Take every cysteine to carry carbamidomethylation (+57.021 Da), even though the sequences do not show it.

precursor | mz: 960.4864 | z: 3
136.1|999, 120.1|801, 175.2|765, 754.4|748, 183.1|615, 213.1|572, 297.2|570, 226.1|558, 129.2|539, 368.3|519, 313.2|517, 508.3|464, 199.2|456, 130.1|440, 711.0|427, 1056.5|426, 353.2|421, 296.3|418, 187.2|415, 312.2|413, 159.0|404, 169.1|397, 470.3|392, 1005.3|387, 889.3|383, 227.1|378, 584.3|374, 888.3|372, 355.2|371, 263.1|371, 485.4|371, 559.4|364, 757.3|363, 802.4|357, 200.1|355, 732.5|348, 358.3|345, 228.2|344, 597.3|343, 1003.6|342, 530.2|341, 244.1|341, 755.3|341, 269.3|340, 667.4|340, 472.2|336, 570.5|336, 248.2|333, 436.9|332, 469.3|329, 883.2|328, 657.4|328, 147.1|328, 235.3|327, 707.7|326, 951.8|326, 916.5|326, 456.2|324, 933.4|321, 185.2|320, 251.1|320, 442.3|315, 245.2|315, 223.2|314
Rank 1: APQATGESLDM(+15.99)AINPIFGKCLLDFVR (toss-up, 60%) or other (toss-up, 40%)
Annotation: 120.1 is immonium F | 169.1 is b(2)+ | 175.2 is y(1)+ | 269.3 is a(3)+ | 297.2 is b(3)+ | 368.3 is b(4)+ | 469.3 is b(5)+

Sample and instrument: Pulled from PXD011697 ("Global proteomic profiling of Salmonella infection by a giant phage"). Species: Salmonella phage SPN3US. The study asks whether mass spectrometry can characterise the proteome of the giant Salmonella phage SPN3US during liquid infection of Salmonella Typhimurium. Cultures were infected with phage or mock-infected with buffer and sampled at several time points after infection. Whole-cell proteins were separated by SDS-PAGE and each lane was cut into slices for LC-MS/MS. Enzyme used for proteolysis: trypsin. Spectra were acquired on Orbitrap Fusion Lumos. Fragments were measured at unit resolution, so match them within 0.5 m/z.